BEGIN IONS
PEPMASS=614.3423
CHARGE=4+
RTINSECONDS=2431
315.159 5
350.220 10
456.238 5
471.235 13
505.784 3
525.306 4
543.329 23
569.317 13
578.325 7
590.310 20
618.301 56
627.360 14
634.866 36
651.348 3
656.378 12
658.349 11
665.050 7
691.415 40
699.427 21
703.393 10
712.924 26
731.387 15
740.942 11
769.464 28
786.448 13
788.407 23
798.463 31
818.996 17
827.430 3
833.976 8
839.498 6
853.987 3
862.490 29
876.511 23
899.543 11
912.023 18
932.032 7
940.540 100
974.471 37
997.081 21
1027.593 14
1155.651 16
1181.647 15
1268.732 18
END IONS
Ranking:
  RAEGGFLGADVILQQLKDGPTIR: almost certain
Modified residues: none | Calculated monoisotopic mass: 2453.3391 Da | Matched intensity: 58% | Bond coverage: 14 of 22 | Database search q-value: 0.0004 | Order taken from the database: R1-G5, G19-R23
Ion assignments: 543.329 (y5+), 658.349 (y6+), 786.448 (y7+), 899.543 (y8+), 1027.593 (y9+), 1155.651 (y10+), 578.325 (y10++), 1268.732 (y11+), 634.866 (y11++), 691.415 (y12++), 740.942 (y13++), 798.463 (y14++), 833.976 (y15++), 862.490 (y16++), 471.235 (b5+), 618.301 (b6+), 731.387 (b7+), 788.407 (b8+), 974.471 (b10+), 525.306 (y5-H2O+), 505.784 (y9-NH3++), 569.317 (y10-H2O++), 853.987 (y16-NH3++), 590.310 (a6+), 703.393 (a7+)

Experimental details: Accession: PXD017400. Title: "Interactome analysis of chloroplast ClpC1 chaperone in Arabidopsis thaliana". Sample organism: Arabidopsis thaliana. Sample conditions: material: rosette leaf, StrepTactin affinity eluate. The enzyme used for digestion was trypsin. Recorded on Q Exactive.